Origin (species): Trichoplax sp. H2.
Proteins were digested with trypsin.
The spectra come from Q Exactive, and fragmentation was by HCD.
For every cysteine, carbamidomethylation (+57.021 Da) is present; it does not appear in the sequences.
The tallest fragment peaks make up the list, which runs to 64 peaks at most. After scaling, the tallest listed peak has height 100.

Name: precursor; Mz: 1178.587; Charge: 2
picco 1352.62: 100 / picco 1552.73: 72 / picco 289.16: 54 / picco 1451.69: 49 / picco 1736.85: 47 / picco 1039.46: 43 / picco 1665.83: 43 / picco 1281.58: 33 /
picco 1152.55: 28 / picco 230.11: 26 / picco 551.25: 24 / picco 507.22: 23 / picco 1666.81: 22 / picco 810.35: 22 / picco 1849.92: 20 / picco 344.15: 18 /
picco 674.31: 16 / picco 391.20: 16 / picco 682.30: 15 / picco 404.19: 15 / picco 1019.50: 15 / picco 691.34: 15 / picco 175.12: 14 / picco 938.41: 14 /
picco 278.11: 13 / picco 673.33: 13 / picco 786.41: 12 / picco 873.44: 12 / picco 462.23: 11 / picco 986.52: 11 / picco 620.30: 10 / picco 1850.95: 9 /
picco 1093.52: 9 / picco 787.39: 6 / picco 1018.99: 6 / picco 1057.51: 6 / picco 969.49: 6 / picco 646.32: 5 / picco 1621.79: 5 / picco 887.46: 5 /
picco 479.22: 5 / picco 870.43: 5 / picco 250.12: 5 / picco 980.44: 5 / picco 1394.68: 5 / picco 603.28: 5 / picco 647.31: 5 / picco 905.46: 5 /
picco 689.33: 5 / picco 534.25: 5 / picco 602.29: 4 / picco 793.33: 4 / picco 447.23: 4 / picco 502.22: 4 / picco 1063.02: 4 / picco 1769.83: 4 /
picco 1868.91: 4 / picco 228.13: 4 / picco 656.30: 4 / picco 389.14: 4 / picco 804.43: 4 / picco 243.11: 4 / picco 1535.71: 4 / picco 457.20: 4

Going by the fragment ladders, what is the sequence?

The neutral mass of the precursor (m/z 1178.587, 2+) is 2355.159 Da.

y series, read from the C-terminus, beginning at water plus a proton (19.018):
y1 175.12: +156.10 = R
y2 289.16: +114.04 = N
y3 404.19: +115.03 = D
y4 551.25: +147.06 = F
y5 682.30: +131.05 = M
y6 810.35: +128.05 = Q
y7 938.41: +128.06 = Q
y8 1039.46: +101.05 = T
y9 1152.55: +113.09 = L/I
y10 1281.58: +129.03 = E
y11 1352.62: +71.04 = A
y12 1451.69: +99.07 = V
y13 1552.73: +101.04 = T
y14 1665.83: +113.10 = L/I
y15 1736.85: +71.02 = A
Delta mass, final y ion to intact peptide (MH+): 619.32 = a stretch of undetermined residues

Here is the b series, read from the N-terminus and starting from a proton (1.007):
b2 230.11: +229.10 = a gap that fits Q + T (order open)
b3 344.15: +114.04 = N
b4 507.22: +163.07 = Y
b5 620.30: +113.08 = L/I
b6 691.34: +71.04 = A
b7 804.43: +113.09 = L/I
b8 905.46: +101.03 = T

These singly charged ions give only part of the sequence: <229.10>NYLALTVAELTQQMFDNR. Each L may be isoleucine.

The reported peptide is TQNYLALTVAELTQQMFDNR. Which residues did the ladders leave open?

TQ weighs 229.106, for the gap of 229.10.
Calculated mass 2355.153 Da; observed 2355.159 Da.

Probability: 0.99
Peak identities:
m/z 1352.62: y11
m/z 1552.73: y13
m/z 289.16: y2
m/z 1451.69: y12
m/z 1736.85: y15
m/z 1039.46: y8
m/z 1665.83: y14
m/z 1281.58: y10
m/z 1152.55: y9
m/z 230.11: b2
m/z 551.25: y4
m/z 507.22: b4
m/z 810.35: y6
m/z 344.15: b3
m/z 674.31: b6-NH3
m/z 391.20: int NYL
m/z 682.30: y5
m/z 404.19: y3
m/z 691.34: b6
m/z 175.12: y1
m/z 938.41: y7
m/z 278.11: int NY
m/z 673.33: b6-H2O
m/z 786.41: b7-H2O
m/z 462.23: int NYLA
m/z 986.52: b9-H2O
m/z 620.30: b5
m/z 787.39: b7-NH3
m/z 887.46: b8-H2O
m/z 479.22: a4
m/z 250.12: int NY-CO
m/z 603.28: b5-NH3
m/z 905.46: b8
m/z 602.29: b5-H2O
m/z 793.33: y6-NH3
m/z 804.43: b7
m/z 243.11: int QN
m/z 1535.71: y13-NH3